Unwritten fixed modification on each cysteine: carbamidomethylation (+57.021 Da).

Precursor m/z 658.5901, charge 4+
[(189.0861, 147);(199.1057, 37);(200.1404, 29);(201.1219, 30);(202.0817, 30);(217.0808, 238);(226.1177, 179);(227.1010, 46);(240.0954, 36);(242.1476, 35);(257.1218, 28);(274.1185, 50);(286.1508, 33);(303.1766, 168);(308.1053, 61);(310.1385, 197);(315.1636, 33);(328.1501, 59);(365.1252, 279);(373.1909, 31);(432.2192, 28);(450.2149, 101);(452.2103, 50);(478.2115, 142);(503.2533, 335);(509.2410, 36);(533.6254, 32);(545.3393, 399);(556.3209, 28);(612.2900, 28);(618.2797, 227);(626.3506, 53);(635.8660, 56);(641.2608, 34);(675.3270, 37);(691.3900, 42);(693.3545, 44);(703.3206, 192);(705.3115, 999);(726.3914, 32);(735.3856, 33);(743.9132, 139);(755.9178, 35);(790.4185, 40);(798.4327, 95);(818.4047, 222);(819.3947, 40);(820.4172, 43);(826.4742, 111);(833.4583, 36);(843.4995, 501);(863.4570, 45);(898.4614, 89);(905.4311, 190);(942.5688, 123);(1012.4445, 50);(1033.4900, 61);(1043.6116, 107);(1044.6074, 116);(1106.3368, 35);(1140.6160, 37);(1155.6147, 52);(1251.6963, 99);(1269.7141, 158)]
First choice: SEIDNVKKQISNLQQSISDAEQR with an M+1 precursor [90%]
Mods: none
Matched intensity: 43%
Bond coverage: 10 of 22
From protein: Keratin, type II cytoskeletal 1 (KRT1, P04264)
Position in protein: 410-432
Measured neutral mass: 2630.331 Da (M+1 peak)
Residues whose order the peaks leave open: S1-E2, I3-I10, S11-Q14, Q22-R23
Annotated peaks:
- y6, 705.3115
- y4, 503.2533
- b2, 217.0808
- y5, 618.2797
- y7, 818.4047
- y8, 905.4311
- y2, 303.1766
- a2, 189.0861
- b16-17^2, 898.4614
- y9, 1033.4900
- b10, 1155.6147
- b15^2, 863.4570
- b14-18^2, 790.4185
- int(QI), 242.1476
- int(ISN), 315.1636
- y2-17, 286.1508
- b13-18^2, 726.3914
- int(SN), 202.0817
- int(IS), 201.1219
- int(QQ), 257.1218
- y3, 432.2192

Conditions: This sample is of Homo sapiens origin. Sample details: material: urine; method: MStern blot, Q Exactive, 75 min gradient, DDA. Digest: trypsin. Acquired with HCD fragmentation.